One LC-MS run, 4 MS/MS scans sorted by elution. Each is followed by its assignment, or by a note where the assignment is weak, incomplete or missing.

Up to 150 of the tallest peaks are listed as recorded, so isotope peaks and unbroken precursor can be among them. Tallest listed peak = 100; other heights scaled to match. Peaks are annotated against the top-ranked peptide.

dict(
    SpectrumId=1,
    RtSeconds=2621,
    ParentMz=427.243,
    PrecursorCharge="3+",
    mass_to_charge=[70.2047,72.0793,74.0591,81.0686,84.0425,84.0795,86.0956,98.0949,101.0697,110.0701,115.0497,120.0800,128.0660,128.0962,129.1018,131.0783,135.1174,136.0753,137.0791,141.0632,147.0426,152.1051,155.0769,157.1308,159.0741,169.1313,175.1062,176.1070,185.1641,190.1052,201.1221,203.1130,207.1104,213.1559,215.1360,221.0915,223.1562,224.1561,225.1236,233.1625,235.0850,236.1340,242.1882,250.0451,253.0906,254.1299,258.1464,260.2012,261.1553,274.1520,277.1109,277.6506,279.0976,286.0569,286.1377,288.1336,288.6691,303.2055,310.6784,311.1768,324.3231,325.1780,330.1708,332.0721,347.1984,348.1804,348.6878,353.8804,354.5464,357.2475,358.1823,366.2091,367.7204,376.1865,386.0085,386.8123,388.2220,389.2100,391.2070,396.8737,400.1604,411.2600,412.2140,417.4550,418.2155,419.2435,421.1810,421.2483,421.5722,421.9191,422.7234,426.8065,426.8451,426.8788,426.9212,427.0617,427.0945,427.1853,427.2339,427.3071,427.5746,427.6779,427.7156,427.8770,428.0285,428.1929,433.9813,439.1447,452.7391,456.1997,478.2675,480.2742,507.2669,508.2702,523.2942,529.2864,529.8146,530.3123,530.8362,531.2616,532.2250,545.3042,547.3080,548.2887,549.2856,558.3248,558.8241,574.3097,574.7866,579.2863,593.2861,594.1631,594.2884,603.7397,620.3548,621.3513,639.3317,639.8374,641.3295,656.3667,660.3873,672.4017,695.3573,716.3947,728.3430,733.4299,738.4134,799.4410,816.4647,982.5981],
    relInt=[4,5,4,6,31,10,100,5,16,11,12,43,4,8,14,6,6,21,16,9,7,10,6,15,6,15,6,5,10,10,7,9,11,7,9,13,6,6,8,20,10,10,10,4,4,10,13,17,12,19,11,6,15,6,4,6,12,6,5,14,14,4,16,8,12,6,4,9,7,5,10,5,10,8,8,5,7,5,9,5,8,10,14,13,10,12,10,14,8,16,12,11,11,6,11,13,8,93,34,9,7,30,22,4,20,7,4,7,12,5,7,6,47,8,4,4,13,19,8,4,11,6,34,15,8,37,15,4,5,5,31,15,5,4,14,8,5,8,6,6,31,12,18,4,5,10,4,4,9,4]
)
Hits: not identified
Observed mass: 1278.707 Da

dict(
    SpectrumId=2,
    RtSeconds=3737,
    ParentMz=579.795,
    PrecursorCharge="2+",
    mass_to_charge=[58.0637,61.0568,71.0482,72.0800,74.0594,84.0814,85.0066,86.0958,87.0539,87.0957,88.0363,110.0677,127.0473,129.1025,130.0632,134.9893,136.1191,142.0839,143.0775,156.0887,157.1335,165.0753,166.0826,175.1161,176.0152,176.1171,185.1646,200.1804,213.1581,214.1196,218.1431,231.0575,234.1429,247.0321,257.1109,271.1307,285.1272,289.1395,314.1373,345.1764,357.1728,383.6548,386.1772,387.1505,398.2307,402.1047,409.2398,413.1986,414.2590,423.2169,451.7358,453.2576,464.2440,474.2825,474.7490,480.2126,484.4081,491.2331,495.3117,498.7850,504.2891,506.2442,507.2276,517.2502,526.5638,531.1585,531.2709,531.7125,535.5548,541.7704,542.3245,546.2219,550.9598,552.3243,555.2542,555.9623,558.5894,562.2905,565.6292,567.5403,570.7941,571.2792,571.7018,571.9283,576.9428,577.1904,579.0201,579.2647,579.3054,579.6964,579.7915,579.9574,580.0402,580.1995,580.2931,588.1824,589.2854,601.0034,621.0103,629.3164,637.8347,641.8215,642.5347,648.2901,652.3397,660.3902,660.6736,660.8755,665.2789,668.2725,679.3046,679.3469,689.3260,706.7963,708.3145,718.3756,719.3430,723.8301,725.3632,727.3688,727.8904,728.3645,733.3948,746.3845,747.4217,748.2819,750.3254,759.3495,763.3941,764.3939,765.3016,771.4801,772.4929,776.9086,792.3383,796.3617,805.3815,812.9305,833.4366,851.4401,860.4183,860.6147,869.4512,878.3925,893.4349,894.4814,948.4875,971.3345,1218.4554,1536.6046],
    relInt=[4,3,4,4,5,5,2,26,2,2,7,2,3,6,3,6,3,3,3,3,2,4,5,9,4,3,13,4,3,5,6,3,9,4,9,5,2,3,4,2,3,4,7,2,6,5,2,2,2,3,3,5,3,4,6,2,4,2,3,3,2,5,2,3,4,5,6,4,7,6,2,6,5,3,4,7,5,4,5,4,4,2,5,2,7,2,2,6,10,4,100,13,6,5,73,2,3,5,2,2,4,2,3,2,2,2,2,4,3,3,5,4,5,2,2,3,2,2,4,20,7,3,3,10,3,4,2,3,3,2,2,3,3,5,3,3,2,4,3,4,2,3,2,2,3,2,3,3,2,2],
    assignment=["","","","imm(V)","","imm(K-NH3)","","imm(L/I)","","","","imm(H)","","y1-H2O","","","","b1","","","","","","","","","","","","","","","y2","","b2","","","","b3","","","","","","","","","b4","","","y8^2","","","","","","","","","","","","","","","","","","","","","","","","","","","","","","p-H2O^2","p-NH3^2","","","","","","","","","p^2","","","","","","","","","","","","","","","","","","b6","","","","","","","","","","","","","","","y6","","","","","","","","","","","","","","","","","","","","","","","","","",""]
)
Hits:
* (+27.99)-IDGVDHFLSK (0.30)
Observed mass: 1157.575 Da

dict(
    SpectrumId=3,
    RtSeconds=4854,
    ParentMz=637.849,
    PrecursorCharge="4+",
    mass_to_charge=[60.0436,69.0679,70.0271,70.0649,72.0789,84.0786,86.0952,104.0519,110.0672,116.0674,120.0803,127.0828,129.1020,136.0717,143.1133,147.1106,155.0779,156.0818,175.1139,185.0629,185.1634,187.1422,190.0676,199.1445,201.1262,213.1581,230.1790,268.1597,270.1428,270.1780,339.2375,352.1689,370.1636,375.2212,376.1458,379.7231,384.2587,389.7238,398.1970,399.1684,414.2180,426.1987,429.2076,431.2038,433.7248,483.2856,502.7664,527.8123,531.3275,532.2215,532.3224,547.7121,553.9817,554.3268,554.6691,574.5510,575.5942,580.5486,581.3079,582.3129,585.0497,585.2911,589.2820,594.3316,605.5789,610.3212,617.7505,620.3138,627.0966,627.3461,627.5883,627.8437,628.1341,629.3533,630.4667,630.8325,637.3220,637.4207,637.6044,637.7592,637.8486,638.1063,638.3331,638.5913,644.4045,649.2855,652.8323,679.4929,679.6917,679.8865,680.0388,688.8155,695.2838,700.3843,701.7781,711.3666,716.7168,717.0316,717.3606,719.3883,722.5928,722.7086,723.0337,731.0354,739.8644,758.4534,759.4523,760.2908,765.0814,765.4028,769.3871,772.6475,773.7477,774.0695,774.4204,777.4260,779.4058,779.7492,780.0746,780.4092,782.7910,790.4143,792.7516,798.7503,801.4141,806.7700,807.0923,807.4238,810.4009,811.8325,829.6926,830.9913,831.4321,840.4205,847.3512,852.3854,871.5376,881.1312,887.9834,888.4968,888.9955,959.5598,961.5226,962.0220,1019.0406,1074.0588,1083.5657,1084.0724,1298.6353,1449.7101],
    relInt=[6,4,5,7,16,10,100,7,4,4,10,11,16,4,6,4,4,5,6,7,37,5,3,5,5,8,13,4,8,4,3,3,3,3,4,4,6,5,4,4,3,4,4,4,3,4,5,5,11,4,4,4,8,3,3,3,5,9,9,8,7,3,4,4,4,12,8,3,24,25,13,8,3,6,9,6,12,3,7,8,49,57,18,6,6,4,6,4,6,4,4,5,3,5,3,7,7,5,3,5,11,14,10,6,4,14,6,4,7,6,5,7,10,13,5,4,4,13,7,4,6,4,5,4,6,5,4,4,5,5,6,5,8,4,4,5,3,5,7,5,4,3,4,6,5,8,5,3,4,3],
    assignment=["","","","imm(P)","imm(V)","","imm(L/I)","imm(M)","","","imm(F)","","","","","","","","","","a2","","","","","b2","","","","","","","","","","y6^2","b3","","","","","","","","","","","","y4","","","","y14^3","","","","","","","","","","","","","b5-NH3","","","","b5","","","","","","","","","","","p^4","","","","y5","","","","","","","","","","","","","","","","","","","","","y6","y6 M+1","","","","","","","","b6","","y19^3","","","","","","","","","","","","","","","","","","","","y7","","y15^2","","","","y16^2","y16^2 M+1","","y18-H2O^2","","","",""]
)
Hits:
* IVK(+43.01)ENFDFRPGM(+15.99)IAINLDLKR (0.30)
* (+43.01)-IVKENFDFRPGM(+15.99)IAINLDLKR (0.05)
Same sequence; the site is what is uncertain.
Observed mass: 2547.367 Da

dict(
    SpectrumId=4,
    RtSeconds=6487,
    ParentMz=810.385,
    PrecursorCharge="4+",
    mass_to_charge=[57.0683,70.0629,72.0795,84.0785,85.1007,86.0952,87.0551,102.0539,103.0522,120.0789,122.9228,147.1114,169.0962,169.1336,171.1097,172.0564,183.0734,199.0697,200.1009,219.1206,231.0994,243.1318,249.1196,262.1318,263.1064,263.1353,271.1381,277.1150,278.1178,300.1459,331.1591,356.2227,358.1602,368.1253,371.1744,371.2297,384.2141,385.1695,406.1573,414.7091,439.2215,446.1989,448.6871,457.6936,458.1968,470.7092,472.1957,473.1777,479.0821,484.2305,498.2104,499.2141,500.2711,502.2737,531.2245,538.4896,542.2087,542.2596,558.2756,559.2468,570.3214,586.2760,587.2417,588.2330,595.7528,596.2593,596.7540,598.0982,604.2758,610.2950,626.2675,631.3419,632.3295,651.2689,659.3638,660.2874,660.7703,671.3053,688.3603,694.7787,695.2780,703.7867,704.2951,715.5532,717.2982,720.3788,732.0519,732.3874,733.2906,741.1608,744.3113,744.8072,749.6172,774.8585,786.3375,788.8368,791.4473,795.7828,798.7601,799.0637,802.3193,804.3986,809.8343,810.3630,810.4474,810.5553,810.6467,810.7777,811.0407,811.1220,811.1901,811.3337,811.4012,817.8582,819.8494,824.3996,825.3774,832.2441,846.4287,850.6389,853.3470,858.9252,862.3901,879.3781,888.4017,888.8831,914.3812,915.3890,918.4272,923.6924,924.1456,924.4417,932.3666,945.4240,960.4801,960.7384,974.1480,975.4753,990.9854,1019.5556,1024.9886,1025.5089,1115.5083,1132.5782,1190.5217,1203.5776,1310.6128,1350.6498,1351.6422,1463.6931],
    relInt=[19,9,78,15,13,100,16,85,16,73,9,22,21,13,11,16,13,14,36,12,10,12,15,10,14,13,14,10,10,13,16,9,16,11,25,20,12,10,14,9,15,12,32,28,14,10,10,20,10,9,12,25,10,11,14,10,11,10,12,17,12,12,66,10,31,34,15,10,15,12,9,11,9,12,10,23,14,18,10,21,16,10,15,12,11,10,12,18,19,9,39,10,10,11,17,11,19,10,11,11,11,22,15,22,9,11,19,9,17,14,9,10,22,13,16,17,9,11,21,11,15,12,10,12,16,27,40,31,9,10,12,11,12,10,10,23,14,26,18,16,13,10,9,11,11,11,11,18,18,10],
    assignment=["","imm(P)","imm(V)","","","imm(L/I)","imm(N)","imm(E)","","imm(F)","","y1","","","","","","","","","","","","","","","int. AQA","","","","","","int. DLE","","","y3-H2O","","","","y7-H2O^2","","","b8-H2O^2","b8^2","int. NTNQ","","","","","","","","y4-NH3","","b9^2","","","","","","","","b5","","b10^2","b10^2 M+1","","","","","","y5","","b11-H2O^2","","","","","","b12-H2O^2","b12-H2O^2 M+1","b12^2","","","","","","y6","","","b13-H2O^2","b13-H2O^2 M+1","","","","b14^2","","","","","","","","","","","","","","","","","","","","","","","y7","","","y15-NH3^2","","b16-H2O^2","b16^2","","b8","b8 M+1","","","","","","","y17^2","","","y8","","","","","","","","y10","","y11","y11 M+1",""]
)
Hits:
* (+27.99)-DKDAEPTEFEESVAQAIFDLENTNQELK (0.30)
Observed mass: 3237.511 Da

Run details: Taxon: Morus alba. Morus alba cell suspension cultures were elicited with methyl-beta-cyclodextrin plus methyl jasmonate to study stilbene biosynthesis. Elicited and control cultures were sampled over a time course, and label-free proteomics was run at 24, 48 and 72 hours alongside RNA-seq used to reannotate the genome. Sample details: material: suspension culture cells; extract: total protein, phenol extraction, tryptic digest. The protease used was trypsin. Acquisition details: instrument 6550 iFunnel Q-TOF LC/MS, fragmentation CID.